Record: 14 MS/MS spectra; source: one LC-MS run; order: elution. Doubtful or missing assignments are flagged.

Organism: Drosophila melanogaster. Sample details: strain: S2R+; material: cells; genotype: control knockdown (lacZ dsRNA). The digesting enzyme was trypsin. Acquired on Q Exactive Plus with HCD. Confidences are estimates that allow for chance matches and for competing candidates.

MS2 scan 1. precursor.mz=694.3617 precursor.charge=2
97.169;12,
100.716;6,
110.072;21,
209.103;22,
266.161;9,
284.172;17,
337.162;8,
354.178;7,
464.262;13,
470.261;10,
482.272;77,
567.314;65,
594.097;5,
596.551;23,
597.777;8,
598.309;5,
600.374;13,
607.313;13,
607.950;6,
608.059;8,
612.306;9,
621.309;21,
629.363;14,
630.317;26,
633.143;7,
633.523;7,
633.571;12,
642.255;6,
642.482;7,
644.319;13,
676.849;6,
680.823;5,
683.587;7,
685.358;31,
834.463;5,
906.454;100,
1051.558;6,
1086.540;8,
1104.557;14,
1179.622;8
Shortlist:
  AHQAIRNDPTHK (0.90)
Theoretical neutral mass: 1386.7116 Da | Precursor error: -2.0 ppm
Identified fragments: {"284.17": "y2", "482.27": "y4", "1051.56": "y9", "1179.62": "y10", "209.10": "b2", "337.16": "b3", "906.45": "b8", "1104.56": "b10", "621.31": "b11²⁺", "266.16": "y2-H2O", "464.26": "y4-H2O", "1086.54": "b10-H2O", "612.31": "b11-H2O²⁺", "685.36": "precursor-H2O²⁺", "110.07": "imm H"}

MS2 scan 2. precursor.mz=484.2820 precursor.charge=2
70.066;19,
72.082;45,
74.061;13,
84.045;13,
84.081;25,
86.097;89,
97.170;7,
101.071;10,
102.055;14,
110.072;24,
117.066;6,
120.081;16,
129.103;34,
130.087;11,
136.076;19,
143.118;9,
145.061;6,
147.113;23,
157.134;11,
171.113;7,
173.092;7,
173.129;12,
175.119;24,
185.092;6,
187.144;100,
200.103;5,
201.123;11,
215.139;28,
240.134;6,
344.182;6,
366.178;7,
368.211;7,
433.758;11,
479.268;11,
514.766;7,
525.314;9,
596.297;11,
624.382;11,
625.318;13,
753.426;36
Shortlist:
  TLEVHIQK (0.99)
Theoretical neutral mass: 966.5498 Da | Precursor error: -0.4 ppm
Identified fragments: {"147.11": "y1", "525.31": "y4", "624.38": "y5", "753.43": "y6", "433.76": "y7²⁺", "215.14": "b2", "344.18": "b3", "129.10": "y1-H2O", "130.09": "y1-NH3", "368.21": "y6-H2O²⁺", "74.06": "a1", "187.14": "a2", "366.18": "EVH internal", "72.08": "imm V", "84.05": "imm E-H2O", "84.08": "imm K-NH3", "86.10": "imm L/I", "101.07": "imm Q", "102.06": "imm E", "110.07": "imm H"}

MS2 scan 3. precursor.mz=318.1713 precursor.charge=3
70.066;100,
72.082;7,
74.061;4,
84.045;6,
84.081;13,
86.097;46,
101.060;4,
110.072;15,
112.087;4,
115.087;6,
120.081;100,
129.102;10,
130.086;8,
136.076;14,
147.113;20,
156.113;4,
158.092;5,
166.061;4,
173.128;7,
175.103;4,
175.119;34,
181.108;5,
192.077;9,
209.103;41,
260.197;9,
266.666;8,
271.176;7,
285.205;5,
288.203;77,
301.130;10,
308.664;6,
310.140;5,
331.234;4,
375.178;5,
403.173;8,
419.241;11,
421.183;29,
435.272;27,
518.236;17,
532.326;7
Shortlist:
  AHPDPFLR (0.99)
Theoretical neutral mass: 951.4926 Da | Precursor error: -0.6 ppm
Identified fragments: {"175.12": "y1", "288.20": "y2", "435.27": "y3", "532.33": "y4", "266.67": "y4²⁺", "209.10": "b2", "421.18": "b4", "518.24": "b5", "158.09": "y1-NH3", "271.18": "y2-NH3", "403.17": "b4-H2O", "181.11": "a2", "310.14": "PDP internal", "70.07": "imm P", "86.10": "imm L/I", "110.07": "imm H", "112.09": "imm R-NH3", "120.08": "imm F"}

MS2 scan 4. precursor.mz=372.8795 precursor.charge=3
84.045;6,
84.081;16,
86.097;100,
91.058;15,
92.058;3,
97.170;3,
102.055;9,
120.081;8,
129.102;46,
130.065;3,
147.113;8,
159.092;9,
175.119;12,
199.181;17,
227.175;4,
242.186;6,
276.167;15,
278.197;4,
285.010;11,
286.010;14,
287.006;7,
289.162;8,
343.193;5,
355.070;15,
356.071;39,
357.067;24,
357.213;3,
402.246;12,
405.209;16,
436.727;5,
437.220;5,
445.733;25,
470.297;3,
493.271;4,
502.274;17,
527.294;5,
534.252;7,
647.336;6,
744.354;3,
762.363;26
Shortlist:
  LLKDLEETR (0.99)
Theoretical neutral mass: 1115.6186 Da | Precursor error: -1.8 ppm
Identified fragments: {"175.12": "y1", "276.17": "y2", "405.21": "y3", "534.25": "y4", "647.34": "y5", "762.36": "y6", "445.73": "y7²⁺", "502.27": "y8²⁺", "227.18": "b2", "470.30": "b4", "744.35": "y6-H2O", "436.73": "y7-H2O²⁺", "437.22": "y7-NH3²⁺", "493.27": "y8-H2O²⁺", "199.18": "a2", "242.19": "LK internal", "357.21": "LKD internal", "84.05": "imm E-H2O", "84.08": "imm K-NH3", "86.10": "imm L/I", "102.06": "imm E"}

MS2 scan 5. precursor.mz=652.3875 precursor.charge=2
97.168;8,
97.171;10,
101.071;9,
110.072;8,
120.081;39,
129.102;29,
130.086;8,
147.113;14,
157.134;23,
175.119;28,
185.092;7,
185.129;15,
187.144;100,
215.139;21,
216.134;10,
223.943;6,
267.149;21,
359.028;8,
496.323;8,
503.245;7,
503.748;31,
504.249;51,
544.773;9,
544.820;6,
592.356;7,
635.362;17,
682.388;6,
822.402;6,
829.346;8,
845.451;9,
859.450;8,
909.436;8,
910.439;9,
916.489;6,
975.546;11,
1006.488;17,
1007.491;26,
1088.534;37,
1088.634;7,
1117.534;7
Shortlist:
  SKLTEITDKIR (0.90)
Theoretical neutral mass: 1302.7507 Da | Precursor error: +7.5 ppm
Identified fragments: {"175.12": "y1", "975.55": "y8", "1088.63": "y9", "544.82": "y9²⁺", "216.13": "b2"}

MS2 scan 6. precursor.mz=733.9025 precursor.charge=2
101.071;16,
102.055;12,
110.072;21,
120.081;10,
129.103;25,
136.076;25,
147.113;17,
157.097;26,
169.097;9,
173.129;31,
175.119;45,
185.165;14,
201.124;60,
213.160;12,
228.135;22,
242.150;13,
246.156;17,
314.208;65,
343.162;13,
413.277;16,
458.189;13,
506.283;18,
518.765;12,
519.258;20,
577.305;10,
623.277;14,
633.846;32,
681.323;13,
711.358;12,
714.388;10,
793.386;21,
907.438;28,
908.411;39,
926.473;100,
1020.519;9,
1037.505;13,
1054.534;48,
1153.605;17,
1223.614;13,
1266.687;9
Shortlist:
  SILVQPYKYEAR (0.99)
Theoretical neutral mass: 1465.7929 Da | Precursor error: -1.7 ppm
Identified fragments: {"175.12": "y1", "246.16": "y2", "926.47": "y7", "1054.53": "y8", "1153.61": "y9", "577.31": "y9²⁺", "1266.69": "y10", "633.85": "y10²⁺", "201.12": "b2", "314.21": "b3", "413.28": "b4", "1037.51": "y8-NH3", "518.77": "y8-H2O²⁺", "519.26": "y8-NH3²⁺", "173.13": "a2", "185.17": "LV-CO internal", "213.16": "LV internal", "228.14": "VQ internal", "681.32": "PYKYE internal", "101.07": "imm Q", "102.06": "imm E", "136.08": "imm Y"}

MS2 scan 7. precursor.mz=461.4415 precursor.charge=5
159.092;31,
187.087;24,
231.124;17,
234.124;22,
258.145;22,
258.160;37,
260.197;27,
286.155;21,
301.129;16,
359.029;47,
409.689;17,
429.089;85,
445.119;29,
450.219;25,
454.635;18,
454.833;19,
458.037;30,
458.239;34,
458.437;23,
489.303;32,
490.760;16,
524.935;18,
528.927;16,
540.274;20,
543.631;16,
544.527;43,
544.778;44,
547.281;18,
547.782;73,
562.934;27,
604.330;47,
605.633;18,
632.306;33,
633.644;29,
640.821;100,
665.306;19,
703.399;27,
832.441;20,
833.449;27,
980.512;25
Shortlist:
  KHDEFEKLLHADHVDTLQK (0.60)
  something else (0.40)
Identified fragments: {"489.30": "y4", "604.33": "y5", "703.40": "y6", "605.63": "b15³⁺", "258.15": "y2-NH3", "458.04": "precursor-NH3⁵⁺", "458.24": "precursor-NH3⁵⁺ 13C", "458.44": "precursor-NH3⁵⁺ 13C2"}

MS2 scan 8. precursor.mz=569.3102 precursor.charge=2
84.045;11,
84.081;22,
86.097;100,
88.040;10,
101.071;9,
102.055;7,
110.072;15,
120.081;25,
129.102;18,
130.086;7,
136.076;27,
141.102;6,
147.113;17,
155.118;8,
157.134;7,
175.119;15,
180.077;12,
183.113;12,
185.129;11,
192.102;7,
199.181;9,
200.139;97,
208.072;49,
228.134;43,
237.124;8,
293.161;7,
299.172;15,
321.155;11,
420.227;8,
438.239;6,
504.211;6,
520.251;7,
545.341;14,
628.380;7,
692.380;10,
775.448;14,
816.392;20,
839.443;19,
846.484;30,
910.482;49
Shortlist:
  NIAFM(+15.99)GTLVR (0.99)
Theoretical neutral mass: 1136.6012 Da | Precursor error: +4.1 ppm
Identified fragments: {"175.12": "y1", "545.34": "y5", "692.38": "y6", "839.44": "y7", "420.23": "y7²⁺", "910.48": "y8", "228.13": "b2", "299.17": "b3", "628.38": "y6-CH4SO", "775.45": "y7-CH4SO", "846.48": "y8-CH4SO", "200.14": "a2", "157.13": "IA-CO internal", "185.13": "IA internal", "86.10": "imm L/I", "120.08": "imm F"}

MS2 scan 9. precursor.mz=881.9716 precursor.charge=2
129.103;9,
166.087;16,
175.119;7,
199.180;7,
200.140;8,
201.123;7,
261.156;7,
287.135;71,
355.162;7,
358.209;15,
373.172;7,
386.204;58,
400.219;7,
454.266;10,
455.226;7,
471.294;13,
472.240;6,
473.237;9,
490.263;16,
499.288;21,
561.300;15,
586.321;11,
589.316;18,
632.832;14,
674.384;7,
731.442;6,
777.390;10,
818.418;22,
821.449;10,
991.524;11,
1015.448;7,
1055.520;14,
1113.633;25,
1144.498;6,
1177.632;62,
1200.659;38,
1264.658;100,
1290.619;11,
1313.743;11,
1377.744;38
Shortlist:
  TGQVISPTM(+15.99)TAASTLLR (0.90)
Theoretical neutral mass: 1761.9295 Da | Precursor error: -0.5 ppm
Identified fragments: {"175.12": "y1", "731.44": "y7", "490.26": "y9²⁺", "1177.63": "y11", "589.32": "y11²⁺", "1264.66": "y12", "632.83": "y12²⁺", "1377.74": "y13", "287.14": "b3", "386.20": "b4", "499.29": "b5", "586.32": "b6", "1113.63": "y11-CH4SO", "1200.66": "y12-CH4SO", "1313.74": "y13-CH4SO", "358.21": "a4", "471.29": "a5", "201.12": "IS internal"}
Another precursor seems to contribute: VM(+15.99)SDSHTLQESQNLSM(+15.99)FLATQNK (3+, m/z 881.08): y2 261.16, y5 561.30, y6 674.38, y7 821.45, b9 1015.45, y9 1055.52, b10 1144.50

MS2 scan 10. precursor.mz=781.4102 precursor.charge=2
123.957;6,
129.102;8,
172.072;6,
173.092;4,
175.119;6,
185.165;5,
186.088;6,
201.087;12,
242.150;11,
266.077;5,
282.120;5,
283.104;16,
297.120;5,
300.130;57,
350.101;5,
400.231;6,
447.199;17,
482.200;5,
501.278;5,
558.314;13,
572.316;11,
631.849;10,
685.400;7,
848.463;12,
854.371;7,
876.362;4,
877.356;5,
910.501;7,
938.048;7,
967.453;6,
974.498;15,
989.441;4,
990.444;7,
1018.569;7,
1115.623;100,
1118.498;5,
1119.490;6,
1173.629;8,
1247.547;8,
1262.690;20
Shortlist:
  NGQFPGLYIATGPAR (0.99)
Theoretical neutral mass: 1560.8049 Da | Precursor error: +0.6 ppm
Identified fragments: {"175.12": "y1", "400.23": "y4", "501.28": "y5", "572.32": "y6", "685.40": "y7", "848.46": "y8", "1018.57": "y10", "1115.62": "y11", "558.31": "y11²⁺", "1262.69": "y12", "631.85": "y12²⁺", "172.07": "b2", "300.13": "b3", "447.20": "b4", "282.12": "b3-H2O", "283.10": "b3-NH3", "173.09": "AT internal", "186.09": "GQ internal"}

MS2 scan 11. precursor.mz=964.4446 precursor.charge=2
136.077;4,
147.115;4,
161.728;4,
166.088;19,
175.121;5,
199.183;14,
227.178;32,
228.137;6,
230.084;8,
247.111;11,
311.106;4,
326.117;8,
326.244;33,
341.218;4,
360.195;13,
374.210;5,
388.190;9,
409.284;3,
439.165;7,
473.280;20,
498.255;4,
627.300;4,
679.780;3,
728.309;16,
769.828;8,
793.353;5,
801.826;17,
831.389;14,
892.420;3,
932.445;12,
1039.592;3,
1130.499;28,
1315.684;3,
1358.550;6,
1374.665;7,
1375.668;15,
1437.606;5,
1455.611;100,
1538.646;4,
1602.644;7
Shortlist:
  ILVM(+15.99)PC(+125.05)PSDGFESTYK (0.99)
Theoretical neutral mass: 1926.8743 Da | Precursor error: +0.2 ppm
Identified fragments: {"147.12": "y1", "498.26": "y4", "627.30": "y5", "831.39": "y7", "1130.50": "y10", "1358.55": "y11", "679.78": "y11²⁺", "1455.61": "y12", "728.31": "y12²⁺", "1602.64": "y13", "801.83": "y13²⁺", "227.18": "b2", "326.24": "b3", "473.28": "b4", "1437.61": "y12-H2O", "1538.65": "y13-CH4SO", "769.83": "y13-CH4SO²⁺", "409.28": "b4-CH4SO", "199.18": "a2", "932.45": "precursor-CH4SO²⁺", "247.11": "VM(+15.99) internal", "326.12": "PC(+125.05) internal", "360.20": "LVM(+15.99) internal", "136.08": "imm Y"}

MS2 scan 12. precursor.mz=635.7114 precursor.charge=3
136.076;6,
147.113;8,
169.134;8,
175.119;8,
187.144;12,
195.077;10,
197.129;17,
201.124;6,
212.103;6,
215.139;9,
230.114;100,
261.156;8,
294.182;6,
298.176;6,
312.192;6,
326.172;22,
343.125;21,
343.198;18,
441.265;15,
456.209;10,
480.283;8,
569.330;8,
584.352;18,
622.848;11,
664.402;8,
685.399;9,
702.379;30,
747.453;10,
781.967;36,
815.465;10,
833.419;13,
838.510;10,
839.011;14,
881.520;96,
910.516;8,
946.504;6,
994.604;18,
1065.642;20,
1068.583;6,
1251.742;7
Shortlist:
  TQLPTLSVALPVTPSKPR (0.99)
Theoretical neutral mass: 1904.1095 Da | Precursor error: +1.5 ppm
Identified fragments: {"175.12": "y1", "584.35": "y5", "685.40": "y6", "881.52": "y8", "441.27": "y8²⁺", "994.60": "y9", "1065.64": "y10", "1251.74": "y12", "781.97": "y15²⁺", "838.51": "y16²⁺", "230.11": "b2", "343.20": "b3", "212.10": "b2-H2O", "326.17": "b3-NH3", "169.13": "PV-CO internal", "187.14": "TL-CO internal", "197.13": "PV internal", "201.12": "LS internal", "215.14": "TL internal", "294.18": "LPT-H2O internal", "298.18": "PVT internal", "312.19": "LPT internal", "569.33": "PTLSVA internal", "839.01": "y16²⁺ 13C"}

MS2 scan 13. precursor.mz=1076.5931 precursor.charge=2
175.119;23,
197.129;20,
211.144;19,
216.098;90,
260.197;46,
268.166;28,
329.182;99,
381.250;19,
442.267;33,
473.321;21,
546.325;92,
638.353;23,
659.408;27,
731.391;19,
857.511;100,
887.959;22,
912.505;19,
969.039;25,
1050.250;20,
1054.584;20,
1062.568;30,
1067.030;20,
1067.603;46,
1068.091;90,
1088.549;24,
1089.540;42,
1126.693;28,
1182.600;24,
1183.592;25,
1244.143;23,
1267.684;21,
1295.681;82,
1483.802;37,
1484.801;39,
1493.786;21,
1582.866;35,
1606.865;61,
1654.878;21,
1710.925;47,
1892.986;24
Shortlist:
  TNLLQVC(+125.05)ERIPTIGTQLK (0.99)
Theoretical neutral mass: 2151.1722 Da | Precursor error: -0.2 ppm
Identified fragments: {"260.20": "y2", "546.33": "y5", "659.41": "y6", "857.51": "y8", "1126.69": "y10", "1483.80": "y12", "1582.87": "y13", "1710.93": "y14", "912.51": "y15²⁺", "216.10": "b2", "329.18": "b3", "442.27": "b4", "1182.60": "b9", "1295.68": "b10", "1493.79": "b12", "1606.87": "b13", "1892.99": "b16", "1267.68": "a10", "1068.09": "precursor-NH3²⁺", "211.14": "IP internal", "1484.80": "y12 13C"}

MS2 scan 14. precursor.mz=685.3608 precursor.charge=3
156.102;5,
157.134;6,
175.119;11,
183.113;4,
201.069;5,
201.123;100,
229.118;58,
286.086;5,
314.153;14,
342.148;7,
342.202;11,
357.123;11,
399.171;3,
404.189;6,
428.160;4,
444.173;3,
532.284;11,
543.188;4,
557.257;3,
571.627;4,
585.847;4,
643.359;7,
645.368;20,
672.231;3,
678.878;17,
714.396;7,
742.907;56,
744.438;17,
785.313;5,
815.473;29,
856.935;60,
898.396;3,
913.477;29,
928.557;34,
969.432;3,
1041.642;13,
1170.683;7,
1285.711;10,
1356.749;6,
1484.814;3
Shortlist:
  DILC(+125.05)GAADEILAVLKNDR (0.99)
Theoretical neutral mass: 2053.0514 Da | Precursor error: +4.5 ppm
Identified fragments: {"175.12": "y1", "404.19": "y3", "532.28": "y4", "645.37": "y5", "744.44": "y6", "815.47": "y7", "928.56": "y8", "1041.64": "y9", "1170.68": "y10", "585.85": "y10²⁺", "1285.71": "y11", "643.36": "y11²⁺", "1356.75": "y12", "678.88": "y12²⁺", "714.40": "y13²⁺", "1484.81": "y14", "742.91": "y14²⁺", "856.94": "y15²⁺", "571.63": "y15³⁺", "913.48": "y16²⁺", "229.12": "b2", "342.20": "b3", "201.12": "a2", "286.09": "C(+125.05)G internal", "314.15": "LC(+125.05)-CO internal", "342.15": "LC(+125.05) internal", "357.12": "C(+125.05)GA internal", "399.17": "LC(+125.05)G internal", "428.16": "C(+125.05)GAA internal"}